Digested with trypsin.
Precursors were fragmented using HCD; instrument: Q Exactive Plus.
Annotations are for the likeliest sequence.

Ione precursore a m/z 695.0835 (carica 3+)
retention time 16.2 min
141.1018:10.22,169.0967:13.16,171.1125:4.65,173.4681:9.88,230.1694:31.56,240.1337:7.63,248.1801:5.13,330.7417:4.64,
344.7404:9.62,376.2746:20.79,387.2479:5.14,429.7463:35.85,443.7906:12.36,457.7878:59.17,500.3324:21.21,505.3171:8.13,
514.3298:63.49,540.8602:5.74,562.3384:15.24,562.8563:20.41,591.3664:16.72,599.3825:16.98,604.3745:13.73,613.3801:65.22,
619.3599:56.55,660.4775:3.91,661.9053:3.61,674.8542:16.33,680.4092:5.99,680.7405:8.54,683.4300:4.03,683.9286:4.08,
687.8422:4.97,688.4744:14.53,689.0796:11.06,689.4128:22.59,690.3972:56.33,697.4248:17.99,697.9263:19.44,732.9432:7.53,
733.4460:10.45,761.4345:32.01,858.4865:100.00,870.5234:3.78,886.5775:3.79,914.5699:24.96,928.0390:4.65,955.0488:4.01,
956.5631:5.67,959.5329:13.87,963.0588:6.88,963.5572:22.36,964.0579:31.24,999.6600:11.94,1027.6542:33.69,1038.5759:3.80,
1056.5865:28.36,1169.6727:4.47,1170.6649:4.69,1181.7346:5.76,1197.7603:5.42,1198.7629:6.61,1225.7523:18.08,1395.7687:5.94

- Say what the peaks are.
  376.2746 -> y(1) +K(tmt), 505.3171 -> y(2) +E, 562.3384 -> y(3) +G, 619.3599 -> y(4) +G, 690.3972 -> y(5) +A, 761.4345 -> y(6) +A, 858.4865 -> y(7) +P, 429.7463 -> y(7) 2+, 959.5329 -> y(8) +T, 1056.5865 -> y(9) +P, 1169.6727 -> y(10) +L, 1395.7687 -> y(12) +PE, 688.4744 -> b(2) +(tmt)-TK(tmt), 344.7404 -> b(2) 2+, 914.5699 -> b(4) +PE, 457.7878 -> b(4) 2+, 1027.6542 -> b(5) +L, 514.3298 -> b(5) 2+, 562.8563 -> b(6) 2+ +P, 1225.7523 -> b(7) +T, 613.3801 -> b(7) 2+, 661.9053 -> b(8) 2+ +P, 697.4248 -> b(9) 2+ +A, 732.9432 -> b(10) 2+ +A, 1038.5759 -> y(9)-H2O, 604.3745 -> b(7)-H2O 2+, 660.4775 -> a(2), 886.5775 -> a(4), 999.6600 -> a(5), 1197.7603 -> a(7), 689.0796 -> precursor-H2O 3+, 689.4128 -> precursor-NH3 3+, 141.1018 -> internal PA-CO, 169.0967 -> internal PA, 240.1337 -> internal PAA, 230.1694 -> cleaved tag, 697.9263 -> b(9) 2+ M+1, 733.4460 -> b(10) 2+ M+1, 1198.7629 -> a(7) M+1

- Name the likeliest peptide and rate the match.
  (tmt)-TK(tmt)PELPTPAAGGEK(tmt)
Assignment confidence: 0.99

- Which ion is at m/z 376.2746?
  m/z 376.2746 represents y(1), namely the last residue (K), charge 1+.